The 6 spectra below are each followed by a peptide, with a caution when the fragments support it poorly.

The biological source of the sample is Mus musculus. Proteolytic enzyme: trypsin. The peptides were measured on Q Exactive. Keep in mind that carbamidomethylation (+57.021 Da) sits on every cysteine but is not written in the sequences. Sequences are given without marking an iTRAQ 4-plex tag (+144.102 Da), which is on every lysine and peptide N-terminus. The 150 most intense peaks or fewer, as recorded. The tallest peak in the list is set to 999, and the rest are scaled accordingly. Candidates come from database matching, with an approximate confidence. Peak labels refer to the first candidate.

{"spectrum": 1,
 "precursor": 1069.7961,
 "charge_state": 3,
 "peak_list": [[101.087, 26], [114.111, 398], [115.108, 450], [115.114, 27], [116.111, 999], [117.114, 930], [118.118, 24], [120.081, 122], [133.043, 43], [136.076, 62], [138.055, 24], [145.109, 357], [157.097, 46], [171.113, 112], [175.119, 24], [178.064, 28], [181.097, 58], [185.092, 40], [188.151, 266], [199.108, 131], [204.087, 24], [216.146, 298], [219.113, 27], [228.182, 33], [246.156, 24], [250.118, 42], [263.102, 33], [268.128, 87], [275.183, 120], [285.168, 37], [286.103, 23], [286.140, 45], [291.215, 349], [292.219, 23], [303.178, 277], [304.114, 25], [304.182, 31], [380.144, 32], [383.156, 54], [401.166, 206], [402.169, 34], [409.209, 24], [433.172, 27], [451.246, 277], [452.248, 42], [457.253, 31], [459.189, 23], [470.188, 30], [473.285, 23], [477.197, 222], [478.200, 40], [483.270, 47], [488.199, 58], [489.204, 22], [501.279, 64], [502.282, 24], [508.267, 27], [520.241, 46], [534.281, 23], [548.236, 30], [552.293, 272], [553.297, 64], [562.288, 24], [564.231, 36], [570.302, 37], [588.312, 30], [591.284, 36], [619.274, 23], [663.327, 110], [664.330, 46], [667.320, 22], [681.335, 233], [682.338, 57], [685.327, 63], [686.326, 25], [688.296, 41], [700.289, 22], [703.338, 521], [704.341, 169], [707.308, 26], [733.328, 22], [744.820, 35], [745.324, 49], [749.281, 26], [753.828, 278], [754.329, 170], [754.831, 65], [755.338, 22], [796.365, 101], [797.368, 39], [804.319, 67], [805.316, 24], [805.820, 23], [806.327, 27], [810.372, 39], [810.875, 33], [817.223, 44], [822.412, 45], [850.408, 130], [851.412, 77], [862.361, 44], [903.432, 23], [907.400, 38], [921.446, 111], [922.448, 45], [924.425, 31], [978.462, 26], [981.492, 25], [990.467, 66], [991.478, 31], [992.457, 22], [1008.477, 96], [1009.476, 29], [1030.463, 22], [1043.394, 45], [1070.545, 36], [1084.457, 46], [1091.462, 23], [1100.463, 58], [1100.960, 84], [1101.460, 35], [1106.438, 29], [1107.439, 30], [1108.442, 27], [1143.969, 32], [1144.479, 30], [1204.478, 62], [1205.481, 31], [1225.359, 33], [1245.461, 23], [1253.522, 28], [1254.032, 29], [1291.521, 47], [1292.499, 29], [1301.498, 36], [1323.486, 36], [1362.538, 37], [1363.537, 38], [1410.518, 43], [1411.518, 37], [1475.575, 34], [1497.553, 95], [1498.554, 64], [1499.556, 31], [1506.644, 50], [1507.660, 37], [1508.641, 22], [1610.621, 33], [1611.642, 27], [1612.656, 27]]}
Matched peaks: nothing assigned
Potential peptides: unassigned

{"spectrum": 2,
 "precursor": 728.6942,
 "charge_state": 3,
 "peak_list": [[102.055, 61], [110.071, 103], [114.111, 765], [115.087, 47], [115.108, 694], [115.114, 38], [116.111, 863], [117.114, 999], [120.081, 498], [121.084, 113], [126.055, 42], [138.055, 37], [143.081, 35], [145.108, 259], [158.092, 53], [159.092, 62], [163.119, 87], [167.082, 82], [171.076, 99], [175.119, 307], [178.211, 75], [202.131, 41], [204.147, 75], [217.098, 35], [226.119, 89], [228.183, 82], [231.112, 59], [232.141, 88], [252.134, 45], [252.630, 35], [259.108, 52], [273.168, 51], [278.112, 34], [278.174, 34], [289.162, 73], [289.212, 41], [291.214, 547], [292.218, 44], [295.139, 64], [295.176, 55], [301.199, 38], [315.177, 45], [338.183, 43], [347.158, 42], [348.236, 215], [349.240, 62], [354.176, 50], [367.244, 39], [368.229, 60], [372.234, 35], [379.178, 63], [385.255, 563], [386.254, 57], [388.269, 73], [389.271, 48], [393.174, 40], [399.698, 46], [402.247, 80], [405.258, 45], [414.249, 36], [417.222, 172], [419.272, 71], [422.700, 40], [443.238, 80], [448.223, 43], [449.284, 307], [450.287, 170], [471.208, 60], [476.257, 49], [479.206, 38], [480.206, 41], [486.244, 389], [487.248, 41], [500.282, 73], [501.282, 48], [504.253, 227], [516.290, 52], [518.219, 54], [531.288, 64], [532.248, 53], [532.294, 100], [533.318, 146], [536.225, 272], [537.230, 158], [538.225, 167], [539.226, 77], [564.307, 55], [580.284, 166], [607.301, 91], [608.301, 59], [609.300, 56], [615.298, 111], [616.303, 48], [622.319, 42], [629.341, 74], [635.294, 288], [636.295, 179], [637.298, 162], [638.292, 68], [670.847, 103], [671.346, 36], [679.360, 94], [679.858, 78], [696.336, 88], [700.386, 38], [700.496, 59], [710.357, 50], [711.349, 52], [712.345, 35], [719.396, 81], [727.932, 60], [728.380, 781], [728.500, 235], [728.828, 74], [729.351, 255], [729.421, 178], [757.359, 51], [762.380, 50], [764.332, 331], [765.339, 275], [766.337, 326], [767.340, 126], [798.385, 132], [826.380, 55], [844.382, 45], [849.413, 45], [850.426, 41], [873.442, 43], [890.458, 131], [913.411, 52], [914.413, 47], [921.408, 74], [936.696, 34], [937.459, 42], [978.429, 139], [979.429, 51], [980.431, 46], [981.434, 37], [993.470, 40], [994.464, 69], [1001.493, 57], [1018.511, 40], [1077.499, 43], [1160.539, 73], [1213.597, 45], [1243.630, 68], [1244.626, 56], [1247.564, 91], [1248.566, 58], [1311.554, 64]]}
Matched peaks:
mz,ion
114.11,reporter
115.11,reporter
115.11,reporter
116.11,reporter
117.11,reporter
145.11,cleaved tag
159.09,imm. W
202.13,b(1)
226.12,internal PGA
252.13,internal PPG
289.16,b(2)
291.21,y(1)
292.22,y(1) isotope
354.18,internal PGAQ
402.25,y(2)-NH3
417.22,b(3)
419.27,y(2)
476.26,a(4)
486.24,b(4)-H2O
487.25,b(4)-H2O isotope
504.25,b(4)
516.29,y(3)-NH3
533.32,y(3)
622.32,y(10)^2
670.85,y(11)^2
671.35,y(11)^2 isotope
711.35,b(6)-H2O
719.40,y(4)
826.38,b(7)-H2O
844.38,b(7)
873.44,y(6)-NH3
890.46,y(6)
1001.49,y(7)-NH3
1018.51,y(7)
1077.50,b(10)-H2O
1243.63,y(10)
1244.63,y(10) isotope
Potential peptides: {"GSQSPQS(+27.99)PPGAQGNWNQK": "45%", "GSQS(+27.99)PQSPPGAQGNWNQK": "5%", "something unlisted": "50%"}

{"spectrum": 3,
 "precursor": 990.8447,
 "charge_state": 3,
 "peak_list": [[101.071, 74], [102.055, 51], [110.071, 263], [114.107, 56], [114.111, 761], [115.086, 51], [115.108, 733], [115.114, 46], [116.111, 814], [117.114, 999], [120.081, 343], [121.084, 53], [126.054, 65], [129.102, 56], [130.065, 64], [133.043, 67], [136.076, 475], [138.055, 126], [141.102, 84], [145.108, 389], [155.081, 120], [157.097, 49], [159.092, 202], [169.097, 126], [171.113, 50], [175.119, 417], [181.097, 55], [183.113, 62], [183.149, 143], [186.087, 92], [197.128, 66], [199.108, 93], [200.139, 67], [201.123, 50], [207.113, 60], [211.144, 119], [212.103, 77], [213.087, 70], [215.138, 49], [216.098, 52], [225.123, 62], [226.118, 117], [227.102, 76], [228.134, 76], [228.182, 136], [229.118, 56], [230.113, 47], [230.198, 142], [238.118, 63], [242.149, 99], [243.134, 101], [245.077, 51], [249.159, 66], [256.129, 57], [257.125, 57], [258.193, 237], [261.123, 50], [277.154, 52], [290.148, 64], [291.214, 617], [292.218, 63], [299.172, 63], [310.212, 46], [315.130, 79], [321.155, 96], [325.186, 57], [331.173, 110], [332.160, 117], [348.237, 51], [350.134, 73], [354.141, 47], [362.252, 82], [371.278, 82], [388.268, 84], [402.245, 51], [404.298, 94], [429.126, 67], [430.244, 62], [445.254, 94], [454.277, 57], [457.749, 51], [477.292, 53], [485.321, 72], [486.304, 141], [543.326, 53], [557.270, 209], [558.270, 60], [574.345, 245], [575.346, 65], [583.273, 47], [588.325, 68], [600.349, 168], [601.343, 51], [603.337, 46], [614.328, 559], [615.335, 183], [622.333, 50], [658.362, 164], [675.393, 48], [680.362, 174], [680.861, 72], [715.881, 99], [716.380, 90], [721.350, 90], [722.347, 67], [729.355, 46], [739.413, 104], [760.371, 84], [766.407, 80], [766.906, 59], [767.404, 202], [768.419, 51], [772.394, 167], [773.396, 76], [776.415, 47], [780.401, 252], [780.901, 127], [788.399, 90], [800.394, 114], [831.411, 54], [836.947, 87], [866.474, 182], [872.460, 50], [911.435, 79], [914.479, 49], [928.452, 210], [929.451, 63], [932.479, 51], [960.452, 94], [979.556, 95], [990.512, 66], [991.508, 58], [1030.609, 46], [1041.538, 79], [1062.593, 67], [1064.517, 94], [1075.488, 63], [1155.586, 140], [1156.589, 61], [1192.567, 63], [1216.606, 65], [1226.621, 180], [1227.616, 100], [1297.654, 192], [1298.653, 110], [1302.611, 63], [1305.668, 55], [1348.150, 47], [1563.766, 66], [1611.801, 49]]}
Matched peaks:
mz,ion
101.07,imm. Q
102.06,imm. E
114.11,reporter
114.11,reporter
115.11,reporter
115.11,reporter
116.11,reporter
117.11,reporter
136.08,imm. Y
145.11,cleaved tag
159.09,imm. W
175.12,y(1)
230.20,a(1)
257.13,internal AAN
258.19,b(1)
299.17,internal ANI
315.13,internal QAD
321.16,y(2)-NH3
350.13,internal ADY
371.28,b(2)
445.25,internal GDK
485.32,b(3)
588.33,internal KWE
600.35,b(4)
614.33,y(4)
615.34,y(4) isotope
680.36,b(9)^2
680.86,b(9)^2 isotope
715.88,b(10)^2
716.38,b(10)^2 isotope
729.36,y(5)
772.39,b(6)
773.40,b(6) isotope
780.40,b(11)^2
780.90,b(11)^2 isotope
800.39,y(6)
836.95,b(12)^2
872.46,b(13)^2
911.44,y(7)-NH3
928.45,y(7)
929.45,y(7) isotope
990.51,prec^3
1041.54,y(8)
1155.59,y(9)
1156.59,y(9) isotope
1226.62,y(10)
1227.62,y(10) isotope
1297.65,y(11)
1298.65,y(11) isotope
1348.15,y(22)-NH3^2
Potential peptides: {"LLNN(+0.98)GDKWEAEIAANIQADYLYR at M+1": "70%", "LLN(+0.98)NGDKWEAEIAANIQADYLYR at M+1": "20%"}

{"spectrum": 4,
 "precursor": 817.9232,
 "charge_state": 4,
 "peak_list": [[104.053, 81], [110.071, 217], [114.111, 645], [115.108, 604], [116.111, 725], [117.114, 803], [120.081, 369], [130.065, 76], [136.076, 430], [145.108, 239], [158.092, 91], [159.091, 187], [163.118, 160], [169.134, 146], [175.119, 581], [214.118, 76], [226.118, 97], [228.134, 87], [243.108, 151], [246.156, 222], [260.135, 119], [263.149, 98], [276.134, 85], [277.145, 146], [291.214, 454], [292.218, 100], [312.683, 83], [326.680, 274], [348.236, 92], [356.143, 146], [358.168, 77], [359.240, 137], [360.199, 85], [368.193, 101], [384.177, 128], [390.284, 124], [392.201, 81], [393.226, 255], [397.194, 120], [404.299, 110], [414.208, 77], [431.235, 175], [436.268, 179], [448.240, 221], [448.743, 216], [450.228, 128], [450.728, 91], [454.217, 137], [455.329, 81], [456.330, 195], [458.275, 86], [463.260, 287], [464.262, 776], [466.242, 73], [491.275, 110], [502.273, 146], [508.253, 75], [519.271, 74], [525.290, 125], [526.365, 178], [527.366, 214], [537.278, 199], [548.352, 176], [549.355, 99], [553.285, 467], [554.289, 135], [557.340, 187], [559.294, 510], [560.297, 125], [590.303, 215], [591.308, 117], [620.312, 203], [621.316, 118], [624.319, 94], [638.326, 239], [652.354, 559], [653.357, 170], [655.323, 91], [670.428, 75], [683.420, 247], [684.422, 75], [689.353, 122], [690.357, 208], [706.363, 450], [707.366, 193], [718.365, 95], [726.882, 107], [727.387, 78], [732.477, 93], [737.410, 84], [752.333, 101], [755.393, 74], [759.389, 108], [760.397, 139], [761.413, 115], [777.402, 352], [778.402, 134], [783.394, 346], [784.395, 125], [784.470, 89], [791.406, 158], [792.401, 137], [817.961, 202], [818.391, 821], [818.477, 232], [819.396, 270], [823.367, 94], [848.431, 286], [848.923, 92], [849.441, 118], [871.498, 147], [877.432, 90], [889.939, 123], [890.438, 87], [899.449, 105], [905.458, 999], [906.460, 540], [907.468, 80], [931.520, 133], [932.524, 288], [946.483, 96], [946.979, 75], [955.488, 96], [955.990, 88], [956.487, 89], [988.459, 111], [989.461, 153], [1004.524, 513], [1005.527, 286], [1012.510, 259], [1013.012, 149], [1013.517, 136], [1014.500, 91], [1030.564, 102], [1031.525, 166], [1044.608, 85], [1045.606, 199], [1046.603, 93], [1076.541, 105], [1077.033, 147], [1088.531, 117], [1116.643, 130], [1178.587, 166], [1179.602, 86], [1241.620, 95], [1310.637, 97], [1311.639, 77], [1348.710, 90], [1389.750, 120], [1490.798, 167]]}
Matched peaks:
mz,ion
104.05,imm. M
110.07,imm. H
114.11,reporter
115.11,reporter
116.11,reporter
117.11,reporter
120.08,imm. F
145.11,cleaved tag
158.09,y(1)-NH3
175.12,y(1)
228.13,internal LN
243.11,internal NQ
260.14,b(1)
276.13,internal AFG
277.15,b(4)^2
326.68,b(5)^2
360.20,y(3)
392.20,b(6)^2
393.23,internal HGVV
397.19,b(2)
414.21,y(4)-NH3
431.24,y(4)
454.22,b(3)
502.27,y(5)
525.29,a(4)
553.29,b(4)
554.29,b(4) isotope
559.29,y(6)
560.30,y(6) isotope
652.35,b(5)
653.36,b(5) isotope
706.36,y(7)
707.37,y(7) isotope
718.37,b(11)-NH3^2
726.88,b(11)^2
727.39,b(11)^2 isotope
777.40,y(8)
778.40,y(8) isotope
783.39,b(6)
784.40,b(6) isotope
791.41,b(12)^2
848.43,y(9)
849.44,y(9) isotope
889.94,b(14)-H2O^2
890.44,b(14)-H2O^2 isotope
905.46,y(10)
906.46,y(10) isotope
907.47,y(10) 2nd isotope
946.48,b(15)-H2O^2
946.98,b(15)-H2O^2 isotope
955.49,b(15)^2
955.99,b(15)^2 isotope
956.49,b(15)^2 2nd isotope
1004.52,y(11)
1005.53,y(11) isotope
1012.51,b(16)^2
1013.01,b(16)^2 isotope
1013.52,b(16)^2 2nd isotope
1076.54,b(17)^2
Potential peptides: {"N(+0.98)HGVVMPDANKENTLNQLVGAAFGAAGQR": "99%"}
PTMs: deamidation on N1

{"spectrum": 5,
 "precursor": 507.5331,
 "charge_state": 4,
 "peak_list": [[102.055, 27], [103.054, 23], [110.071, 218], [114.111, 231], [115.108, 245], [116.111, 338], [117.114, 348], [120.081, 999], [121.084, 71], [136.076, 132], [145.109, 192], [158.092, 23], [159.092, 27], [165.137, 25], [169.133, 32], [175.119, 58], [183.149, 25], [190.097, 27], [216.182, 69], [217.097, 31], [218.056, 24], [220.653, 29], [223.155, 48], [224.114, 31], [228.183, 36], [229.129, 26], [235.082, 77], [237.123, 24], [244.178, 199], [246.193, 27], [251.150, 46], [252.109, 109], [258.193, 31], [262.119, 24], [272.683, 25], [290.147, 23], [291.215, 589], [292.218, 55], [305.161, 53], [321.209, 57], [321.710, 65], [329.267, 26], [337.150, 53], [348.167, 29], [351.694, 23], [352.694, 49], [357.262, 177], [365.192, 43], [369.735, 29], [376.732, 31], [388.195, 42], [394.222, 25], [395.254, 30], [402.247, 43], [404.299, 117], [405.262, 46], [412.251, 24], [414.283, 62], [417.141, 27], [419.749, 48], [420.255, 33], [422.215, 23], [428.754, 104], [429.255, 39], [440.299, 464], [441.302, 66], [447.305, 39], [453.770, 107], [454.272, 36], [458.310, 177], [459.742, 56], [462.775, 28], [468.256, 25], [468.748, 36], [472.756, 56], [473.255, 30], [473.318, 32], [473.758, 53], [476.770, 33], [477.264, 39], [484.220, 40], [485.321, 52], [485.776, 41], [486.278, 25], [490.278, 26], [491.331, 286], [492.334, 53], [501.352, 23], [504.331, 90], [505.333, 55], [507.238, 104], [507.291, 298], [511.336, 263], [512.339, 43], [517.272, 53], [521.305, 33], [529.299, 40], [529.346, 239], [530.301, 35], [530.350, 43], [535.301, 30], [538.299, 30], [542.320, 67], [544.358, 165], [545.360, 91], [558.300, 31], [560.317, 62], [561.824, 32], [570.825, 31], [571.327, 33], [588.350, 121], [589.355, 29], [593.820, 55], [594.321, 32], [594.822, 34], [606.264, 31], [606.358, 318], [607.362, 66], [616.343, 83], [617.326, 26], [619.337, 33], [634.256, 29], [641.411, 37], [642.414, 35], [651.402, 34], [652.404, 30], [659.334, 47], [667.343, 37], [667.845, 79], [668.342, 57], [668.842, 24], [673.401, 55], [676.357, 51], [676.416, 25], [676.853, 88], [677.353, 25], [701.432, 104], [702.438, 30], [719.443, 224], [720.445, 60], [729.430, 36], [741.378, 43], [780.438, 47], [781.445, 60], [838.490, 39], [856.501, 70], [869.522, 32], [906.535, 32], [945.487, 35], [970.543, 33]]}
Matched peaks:
mz,ion
110.07,imm. H
114.11,reporter
115.11,reporter
116.11,reporter
117.11,reporter
120.08,imm. F
121.08,imm. F isotope
145.11,cleaved tag
216.18,a(1)
223.16,internal HL-CO
224.11,internal NH-CO
244.18,b(1)
251.15,internal HL
252.11,internal NH
262.12,internal FN
291.22,y(1)
292.22,y(1) isotope
329.27,a(2)
357.26,b(2)
365.19,internal LNH
404.30,y(2)
419.75,y(6)-H2O^2
420.26,y(6)-H2O^2 isotope
422.22,internal GLNH
428.75,y(6)^2
429.26,y(6)^2 isotope
440.30,b(3)-H2O
441.30,b(3)-H2O isotope
458.31,b(3)
473.32,y(3)-H2O
476.77,y(7)-H2O^2
477.26,y(7)-NH3^2
485.78,y(7)^2
486.28,y(7)^2 isotope
491.33,y(3)
492.33,y(3) isotope
501.35,a(4)
511.34,b(4)-H2O
512.34,b(4)-H2O isotope
529.35,b(4)
530.35,b(4) isotope
542.32,y(8)^2
561.82,y(9)-H2O^2
570.83,y(9)^2
571.33,y(9)^2 isotope
588.35,y(4)-H2O
589.36,y(4)-H2O isotope
606.36,y(4)
607.36,y(4) isotope
619.34,y(10)^2
667.85,y(11)-NH3^2
668.34,y(11)-NH3^2 isotope
668.84,y(11)-NH3^2 2nd isotope
676.36,y(11)^2
676.42,b(5)
701.43,y(5)-H2O
702.44,y(5)-H2O isotope
719.44,y(5)
720.45,y(5) isotope
741.38,y(12)-NH3^2
838.49,y(6)-H2O
856.50,y(6)
970.54,y(7)
Potential peptides: {"VITAFND(-18.01)GLNHLDSLK": "85%", "something unlisted": "15%"}
PTMs: dehydration on D7

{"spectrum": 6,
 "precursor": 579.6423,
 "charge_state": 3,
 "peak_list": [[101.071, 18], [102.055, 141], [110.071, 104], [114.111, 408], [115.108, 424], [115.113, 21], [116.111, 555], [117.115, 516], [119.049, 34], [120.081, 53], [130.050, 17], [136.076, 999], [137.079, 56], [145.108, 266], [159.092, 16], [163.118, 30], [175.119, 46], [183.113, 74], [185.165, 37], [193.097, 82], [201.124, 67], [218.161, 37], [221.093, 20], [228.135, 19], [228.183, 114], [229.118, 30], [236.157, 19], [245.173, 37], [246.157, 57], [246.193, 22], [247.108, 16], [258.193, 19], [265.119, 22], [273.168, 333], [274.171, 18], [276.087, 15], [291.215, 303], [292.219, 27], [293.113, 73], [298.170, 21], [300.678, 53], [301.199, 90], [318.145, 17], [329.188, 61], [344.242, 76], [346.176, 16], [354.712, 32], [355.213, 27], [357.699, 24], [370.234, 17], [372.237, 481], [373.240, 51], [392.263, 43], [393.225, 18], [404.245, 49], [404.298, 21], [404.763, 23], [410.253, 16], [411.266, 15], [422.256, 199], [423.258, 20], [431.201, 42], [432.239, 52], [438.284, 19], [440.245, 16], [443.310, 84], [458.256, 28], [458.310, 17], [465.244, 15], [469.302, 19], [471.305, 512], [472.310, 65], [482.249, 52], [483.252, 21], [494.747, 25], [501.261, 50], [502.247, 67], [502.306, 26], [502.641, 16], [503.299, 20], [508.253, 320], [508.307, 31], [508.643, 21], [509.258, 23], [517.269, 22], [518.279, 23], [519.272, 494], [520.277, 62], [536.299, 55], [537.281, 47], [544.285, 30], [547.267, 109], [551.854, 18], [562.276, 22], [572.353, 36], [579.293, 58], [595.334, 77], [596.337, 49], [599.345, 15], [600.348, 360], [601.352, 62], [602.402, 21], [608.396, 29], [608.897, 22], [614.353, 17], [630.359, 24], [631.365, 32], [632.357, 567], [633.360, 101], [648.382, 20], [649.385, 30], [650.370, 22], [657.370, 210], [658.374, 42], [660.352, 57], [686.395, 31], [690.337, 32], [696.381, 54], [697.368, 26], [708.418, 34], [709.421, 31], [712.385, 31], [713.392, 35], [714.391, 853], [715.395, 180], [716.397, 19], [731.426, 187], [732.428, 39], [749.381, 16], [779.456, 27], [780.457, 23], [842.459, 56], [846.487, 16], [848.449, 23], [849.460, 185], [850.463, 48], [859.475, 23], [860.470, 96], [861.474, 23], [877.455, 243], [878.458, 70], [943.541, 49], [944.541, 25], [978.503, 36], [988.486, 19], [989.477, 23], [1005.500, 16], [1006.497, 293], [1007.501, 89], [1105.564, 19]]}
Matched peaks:
mz,ion
101.07,imm. Q
102.06,imm. E
114.11,reporter
115.11,reporter
115.11,reporter
116.11,reporter
117.12,reporter
136.08,imm. Y
137.08,imm. Y isotope
145.11,cleaved tag
193.10,internal GY-CO
201.12,internal VE-CO
221.09,internal GY
229.12,internal VE
245.17,a(1)
265.12,internal YE-CO
273.17,b(1)
274.17,b(1) isotope
291.22,y(1)
292.22,y(1) isotope
293.11,internal YE
344.24,a(2)
357.70,y(5)-NH3^2
372.24,b(2)
373.24,b(2) isotope
404.25,y(2)-H2O
422.26,y(2)
423.26,y(2) isotope
443.31,a(3)
471.31,b(3)
472.31,b(3) isotope
501.26,y(3)-H2O
502.25,y(3)-NH3
519.27,y(3)
520.28,y(3) isotope
572.35,a(4)
600.35,b(4)
601.35,b(4) isotope
632.36,y(4)
633.36,y(4) isotope
657.37,b(5)
658.37,b(5) isotope
686.40,a(6)
696.38,b(6)-H2O
697.37,b(6)-NH3
714.39,b(6)
715.40,b(6) isotope
716.40,b(6) 2nd isotope
731.43,y(5)
732.43,y(5) isotope
842.46,y(6)-H2O
849.46,a(7)
850.46,a(7) isotope
860.47,y(6)
861.47,y(6) isotope
877.46,b(7)
878.46,b(7) isotope
978.50,a(8)
988.49,b(8)-H2O
989.48,b(8)-NH3
1006.50,b(8)
1007.50,b(8) isotope
1105.56,b(9)
Potential peptides: {"QVVEGGYEVLN(-17.03)MK": "75%", "something unlisted": "25%"}